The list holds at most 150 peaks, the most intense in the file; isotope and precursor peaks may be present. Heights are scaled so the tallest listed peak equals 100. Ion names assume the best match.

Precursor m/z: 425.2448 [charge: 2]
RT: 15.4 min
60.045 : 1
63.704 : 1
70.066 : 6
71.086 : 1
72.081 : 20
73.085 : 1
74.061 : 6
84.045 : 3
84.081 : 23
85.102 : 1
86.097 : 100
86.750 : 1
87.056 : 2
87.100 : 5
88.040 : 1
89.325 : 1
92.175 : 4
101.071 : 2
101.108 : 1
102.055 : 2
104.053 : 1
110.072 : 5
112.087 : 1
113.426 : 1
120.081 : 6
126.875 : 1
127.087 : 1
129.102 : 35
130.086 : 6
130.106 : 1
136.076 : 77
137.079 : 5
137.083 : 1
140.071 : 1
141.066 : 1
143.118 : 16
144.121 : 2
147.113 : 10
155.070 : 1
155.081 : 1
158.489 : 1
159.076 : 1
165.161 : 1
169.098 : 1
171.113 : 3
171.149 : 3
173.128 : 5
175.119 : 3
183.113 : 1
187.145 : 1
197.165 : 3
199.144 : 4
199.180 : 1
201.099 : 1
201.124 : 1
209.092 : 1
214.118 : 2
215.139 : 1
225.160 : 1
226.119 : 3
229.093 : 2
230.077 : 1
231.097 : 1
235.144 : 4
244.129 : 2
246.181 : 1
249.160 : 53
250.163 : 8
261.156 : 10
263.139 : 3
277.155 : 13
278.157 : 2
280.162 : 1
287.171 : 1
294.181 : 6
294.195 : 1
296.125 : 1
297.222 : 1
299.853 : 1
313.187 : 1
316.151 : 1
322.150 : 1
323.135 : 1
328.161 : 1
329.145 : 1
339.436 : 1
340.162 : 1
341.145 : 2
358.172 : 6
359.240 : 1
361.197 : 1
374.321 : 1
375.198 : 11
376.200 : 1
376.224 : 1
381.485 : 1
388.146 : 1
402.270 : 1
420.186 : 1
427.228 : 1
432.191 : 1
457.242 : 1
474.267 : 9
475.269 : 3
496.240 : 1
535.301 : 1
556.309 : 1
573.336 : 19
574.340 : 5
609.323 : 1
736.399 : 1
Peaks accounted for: 147.11 y1, 261.16 y2, 375.20 y3, 474.27 y4, 573.34 y5, 287.17 y5^2+, 736.40 y6, 277.16 b2, 376.22 b3, 129.10 y1-H2O, 130.09 y1-NH3, 244.13 y2-NH3, 358.17 y3-NH3, 457.24 y4-NH3, 556.31 y5-NH3, 249.16 a2, 171.15 internal VV-CO, 199.14 internal VV, 201.10 internal NN-CO, 214.12 internal VN, 229.09 internal NN, 235.14 internal YV-CO, 263.14 internal YV, 313.19 internal VVN, 328.16 internal VNN, 427.23 internal VVNN, 72.08 imm. V, 84.08 imm. K-NH3, 86.10 imm. L/I, 87.06 imm. N, 101.11 imm. K, 136.08 imm. Y, 73.09 imm. V M+1, 87.10 imm. L/I M+1, 130.11 y1-H2O M+1, 137.08 imm. Y M+1, 250.16 a2 M+1, 278.16 b2 M+1, 376.20 y3 M+1, 475.27 y4 M+1, 574.34 y5 M+1
Possible identities: {"LYVVNNK": 0.99}
Modifications: none
Calculated monoisotopic mass: 848.4756 Da
Precursor mass error: -0.7 ppm
Cleavages seen: 6 of 6
Source protein: ATP synthase gamma chain (atpG, B6EHG5)
Residues: 168-174
Organism: Aliivibrio salmonicida
Residues the ladder does not order: none

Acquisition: Sampled organism(s): Aliivibrio salmonicida LFI1238. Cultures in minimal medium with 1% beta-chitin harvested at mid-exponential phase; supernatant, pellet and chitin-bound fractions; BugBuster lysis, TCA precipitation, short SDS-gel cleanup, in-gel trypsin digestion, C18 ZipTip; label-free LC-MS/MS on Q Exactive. Sample details: strain: LFI1238; medium: minimal medium with 1% beta-chitin as sole carbon source; time: mid-exponential phase. The proteins underwent trypsin digestion. Spectra from Q Exactive, fragmentation method HCD.